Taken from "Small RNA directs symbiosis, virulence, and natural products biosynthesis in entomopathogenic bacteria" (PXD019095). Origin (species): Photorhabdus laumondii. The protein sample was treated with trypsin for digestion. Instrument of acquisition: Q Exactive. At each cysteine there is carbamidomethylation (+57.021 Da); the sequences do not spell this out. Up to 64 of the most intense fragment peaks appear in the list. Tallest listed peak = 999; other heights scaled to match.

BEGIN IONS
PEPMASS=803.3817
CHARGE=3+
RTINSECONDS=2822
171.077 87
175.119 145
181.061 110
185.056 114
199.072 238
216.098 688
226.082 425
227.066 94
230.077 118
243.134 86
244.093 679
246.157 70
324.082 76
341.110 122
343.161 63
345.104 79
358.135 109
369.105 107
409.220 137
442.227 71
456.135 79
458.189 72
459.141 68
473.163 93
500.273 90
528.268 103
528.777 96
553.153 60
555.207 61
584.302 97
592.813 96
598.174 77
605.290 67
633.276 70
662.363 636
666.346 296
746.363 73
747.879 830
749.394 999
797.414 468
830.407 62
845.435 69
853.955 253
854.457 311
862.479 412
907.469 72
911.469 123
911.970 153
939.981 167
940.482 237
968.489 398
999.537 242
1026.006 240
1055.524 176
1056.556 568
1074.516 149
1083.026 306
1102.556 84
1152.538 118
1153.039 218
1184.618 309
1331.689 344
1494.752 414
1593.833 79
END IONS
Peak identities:
749.394 y7
747.879 y13^2
216.098 a2
244.093 b2
662.363 y6
1056.556 y10
797.414 y14^2
226.082 b2-H2O
1494.752 y13
862.479 y8
968.489 y18^2
1331.689 y12
854.457 y15^2 isotope
1184.618 y11
1083.026 y20^2
666.346 y12^2
853.955 y15^2
999.537 y9
1026.006 y19^2
940.482 y17^2 isotope
939.981 y17^2
911.970 y16^2 isotope
1074.516 y20-NH3^2
175.119 y1
409.220 y3
911.469 y16^2
341.110 b3-NH3
230.077 int(ND)
358.135 b3
584.302 y11-NH3^2
592.813 y11^2
227.066 b2-NH3
473.163 b4
500.273 y9^2
1593.833 y14
456.135 b4-NH3
345.104 int(DGGD)
246.157 y2
343.161 int(GGDL)
Proposed peptide: NENDGGDLVYFQGHISPGVYAR
ID confidence: 99%
Modifications: none
Elemental formula: C106H154N30O35
Bond coverage: 18 of 21
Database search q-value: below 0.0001
Protein match: Pyruvate dehydrogenase E1 component (aceE, A0A6L9JKQ6)
Position in protein: 130-151
Taxon: Photorhabdus laumondii
Neutral mass: 2407.123 Da
Order not fixed by the main ion series: N1-E2, P17-V19